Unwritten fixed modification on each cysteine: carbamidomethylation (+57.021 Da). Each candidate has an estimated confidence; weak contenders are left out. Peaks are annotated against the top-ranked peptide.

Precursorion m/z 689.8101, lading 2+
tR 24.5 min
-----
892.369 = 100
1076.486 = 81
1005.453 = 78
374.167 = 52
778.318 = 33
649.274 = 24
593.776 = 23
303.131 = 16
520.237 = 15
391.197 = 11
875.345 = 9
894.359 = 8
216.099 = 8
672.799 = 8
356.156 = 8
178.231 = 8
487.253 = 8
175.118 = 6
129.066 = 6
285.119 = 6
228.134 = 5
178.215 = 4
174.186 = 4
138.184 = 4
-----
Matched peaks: 175.118 -> y1; 391.197 -> y3; 520.237 -> y4; 649.274 -> y5; 778.318 -> y6; 892.369 -> y7; 1005.453 -> y8; 1076.486 -> y9; 303.131 -> b3; 374.167 -> b4; 487.253 -> b5; 875.345 -> y7-NH3; 593.776 -> y10-H2O²⁺; 285.119 -> b3-H2O; 356.156 -> b4-H2O; 216.099 -> int SQ; 228.134 -> int LN
Best hit: SSQALNEEESER [0.99]
Elemental formula: C53H87N17O26
Calculated monoisotopic mass: 1377.6008 Da
Error: +3.5 ppm
Share of listed intensity explained: 92%
From protein: Transmembrane protein 176B (Tmem176b, Q9R1Q6)
Location: 231-242
Organism: Mus musculus
Precursor neutral mass: 1377.606 Da

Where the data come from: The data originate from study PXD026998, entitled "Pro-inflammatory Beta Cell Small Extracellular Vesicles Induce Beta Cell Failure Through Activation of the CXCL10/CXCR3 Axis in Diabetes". The sample originates from Mus musculus. The sample: strain: MIN6; material: small extracellular vesicles from beta cells. The protein sample was treated with trypsin for digestion. The fragmentation method was HCD, and the measurements were made on Orbitrap Fusion Lumos.